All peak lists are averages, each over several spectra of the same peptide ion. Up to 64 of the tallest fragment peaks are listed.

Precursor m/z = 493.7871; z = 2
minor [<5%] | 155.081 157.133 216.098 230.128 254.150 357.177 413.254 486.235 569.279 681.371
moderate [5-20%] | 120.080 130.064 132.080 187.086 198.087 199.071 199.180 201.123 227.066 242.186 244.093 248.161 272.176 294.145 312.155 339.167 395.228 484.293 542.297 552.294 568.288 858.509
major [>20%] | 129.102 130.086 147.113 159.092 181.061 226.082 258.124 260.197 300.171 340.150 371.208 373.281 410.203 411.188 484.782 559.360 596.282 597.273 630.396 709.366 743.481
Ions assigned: y1-H2O 129.10, y1-NH3 130.09, y1 147.11, imm W 159.09, a2 216.10, b2-H2O 226.08, b2-NH3 227.07, int(AW-CO) 230.13, y2-H2O 242.19, b2 244.09, int(AW) 258.12, y2 260.20, int(WL-CO) 272.18, int(WL) 300.17, b3-H2O 339.17, b3-NH3 340.15, b3 357.18, int(LAW) 371.21, y3 373.28, b4-H2O 410.20, b4-NH3 411.19, int(WLL) 413.25, int(LAWL) 484.29, prec-H2O++ 484.78, int(DLAW) 486.24, y4 559.36, b5-H2O 596.28, y5 630.40, b6-H2O 709.37, y6 743.48, y7 858.51
Peptide call: QDLAWLLK
Assignment confidence: 99%
Share of listed intensity explained: 81%

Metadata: The origin of the sample is Homo sapiens. Fragmented using HCD.